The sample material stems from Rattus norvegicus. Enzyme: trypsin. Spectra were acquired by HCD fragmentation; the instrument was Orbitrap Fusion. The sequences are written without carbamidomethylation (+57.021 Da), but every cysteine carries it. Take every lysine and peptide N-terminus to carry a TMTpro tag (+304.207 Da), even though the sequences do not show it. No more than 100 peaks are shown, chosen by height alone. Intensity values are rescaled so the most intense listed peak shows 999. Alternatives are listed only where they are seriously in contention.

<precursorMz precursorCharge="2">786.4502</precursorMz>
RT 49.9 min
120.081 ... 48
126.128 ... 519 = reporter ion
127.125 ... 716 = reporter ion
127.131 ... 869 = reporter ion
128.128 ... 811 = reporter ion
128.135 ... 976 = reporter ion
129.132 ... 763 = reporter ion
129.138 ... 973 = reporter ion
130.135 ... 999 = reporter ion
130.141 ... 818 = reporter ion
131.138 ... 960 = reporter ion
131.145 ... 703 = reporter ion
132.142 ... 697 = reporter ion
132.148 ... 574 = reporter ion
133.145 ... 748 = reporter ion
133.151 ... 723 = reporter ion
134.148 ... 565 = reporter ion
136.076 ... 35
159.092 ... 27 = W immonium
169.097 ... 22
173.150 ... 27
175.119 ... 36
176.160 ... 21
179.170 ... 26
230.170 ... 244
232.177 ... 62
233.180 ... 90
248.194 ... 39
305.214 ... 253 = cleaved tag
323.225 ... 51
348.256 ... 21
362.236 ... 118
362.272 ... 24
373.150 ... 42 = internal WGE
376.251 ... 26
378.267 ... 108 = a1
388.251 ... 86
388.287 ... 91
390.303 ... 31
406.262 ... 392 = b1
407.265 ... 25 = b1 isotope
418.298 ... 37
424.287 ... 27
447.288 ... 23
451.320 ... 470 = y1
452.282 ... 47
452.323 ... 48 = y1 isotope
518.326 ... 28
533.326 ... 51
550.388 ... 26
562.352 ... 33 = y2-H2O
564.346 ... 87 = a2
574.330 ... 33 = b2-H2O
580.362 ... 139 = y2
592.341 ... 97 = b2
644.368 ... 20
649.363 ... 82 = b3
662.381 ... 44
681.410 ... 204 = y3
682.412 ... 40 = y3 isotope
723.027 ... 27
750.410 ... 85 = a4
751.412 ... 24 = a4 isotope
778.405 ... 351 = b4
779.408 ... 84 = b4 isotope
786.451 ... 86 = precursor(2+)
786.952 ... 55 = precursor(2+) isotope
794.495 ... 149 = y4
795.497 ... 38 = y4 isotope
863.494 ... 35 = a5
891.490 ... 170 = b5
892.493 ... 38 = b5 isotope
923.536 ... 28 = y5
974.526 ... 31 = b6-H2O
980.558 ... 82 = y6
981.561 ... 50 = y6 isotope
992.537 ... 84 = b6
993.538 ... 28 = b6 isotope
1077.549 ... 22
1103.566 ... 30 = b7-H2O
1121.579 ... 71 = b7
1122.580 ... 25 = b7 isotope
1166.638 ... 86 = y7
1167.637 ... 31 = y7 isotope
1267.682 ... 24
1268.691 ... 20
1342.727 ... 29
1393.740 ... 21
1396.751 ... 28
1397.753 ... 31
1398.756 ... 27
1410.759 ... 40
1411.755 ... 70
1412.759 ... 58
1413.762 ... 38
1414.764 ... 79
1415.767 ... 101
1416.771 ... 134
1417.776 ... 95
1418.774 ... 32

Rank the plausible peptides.
TWGELTEK
Probability: 99%
Could also be: none in contention

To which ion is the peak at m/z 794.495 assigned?
The peak at m/z 794.495 belongs to y4, i.e. the last 4 residues (LTEK), charge 1+.